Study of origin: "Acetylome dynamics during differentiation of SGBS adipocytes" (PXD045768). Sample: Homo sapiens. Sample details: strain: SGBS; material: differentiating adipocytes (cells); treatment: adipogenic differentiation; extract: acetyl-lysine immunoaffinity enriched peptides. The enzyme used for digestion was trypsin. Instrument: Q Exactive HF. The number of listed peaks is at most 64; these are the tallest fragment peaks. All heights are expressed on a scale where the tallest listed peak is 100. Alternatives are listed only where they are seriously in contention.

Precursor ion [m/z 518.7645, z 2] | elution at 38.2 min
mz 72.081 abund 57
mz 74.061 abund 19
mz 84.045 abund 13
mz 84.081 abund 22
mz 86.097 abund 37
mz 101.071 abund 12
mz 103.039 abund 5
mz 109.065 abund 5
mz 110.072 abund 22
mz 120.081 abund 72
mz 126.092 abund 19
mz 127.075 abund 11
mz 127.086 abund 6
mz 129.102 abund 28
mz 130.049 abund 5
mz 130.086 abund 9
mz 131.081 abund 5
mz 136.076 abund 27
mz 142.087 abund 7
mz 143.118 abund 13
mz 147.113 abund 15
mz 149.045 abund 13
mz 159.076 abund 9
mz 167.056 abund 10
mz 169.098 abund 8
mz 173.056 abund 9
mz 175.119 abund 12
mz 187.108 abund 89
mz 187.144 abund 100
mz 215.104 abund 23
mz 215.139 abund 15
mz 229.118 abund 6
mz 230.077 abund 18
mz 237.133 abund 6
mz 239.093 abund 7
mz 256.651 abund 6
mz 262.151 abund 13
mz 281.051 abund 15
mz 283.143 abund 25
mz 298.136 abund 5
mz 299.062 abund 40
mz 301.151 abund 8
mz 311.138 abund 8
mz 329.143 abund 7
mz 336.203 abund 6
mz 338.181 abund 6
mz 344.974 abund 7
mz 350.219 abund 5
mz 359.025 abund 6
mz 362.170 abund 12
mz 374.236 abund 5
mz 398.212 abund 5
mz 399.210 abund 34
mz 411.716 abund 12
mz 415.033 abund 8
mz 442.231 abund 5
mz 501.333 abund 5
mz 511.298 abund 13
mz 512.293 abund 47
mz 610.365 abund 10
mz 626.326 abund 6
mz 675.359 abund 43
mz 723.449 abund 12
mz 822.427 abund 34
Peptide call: DVFYLHSR
Probability correct: 0.99
Elemental formula: C48H69N13O13
Theoretical neutral mass: 1035.5138 Da
Precursor mass error: +0.6 ppm
Share of listed intensity explained: 51%
Backbone bonds with an ion: 6 of 7
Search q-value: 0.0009
Organism: Homo sapiens
Measured neutral mass: 1035.514 Da
Residues whose order the peaks leave open: D1-V2
Labelled peaks: 72.08 (Imm-V) | 86.10 (Imm-L/I) | 110.07 (Imm-H) | 120.08 (Imm-F) | 136.08 (Imm-Y) | 175.12 (y1) | 187.11 (a2) | 215.10 (b2) | 256.65 (y4++) | 262.15 (y2) | 283.14 (internal FY-CO) | 311.14 (internal FY) | 338.18 (y5++) | 362.17 (b3) | 399.21 (y3) | 411.72 (y6++) | 512.29 (y4) | 675.36 (y5) | 822.43 (y6)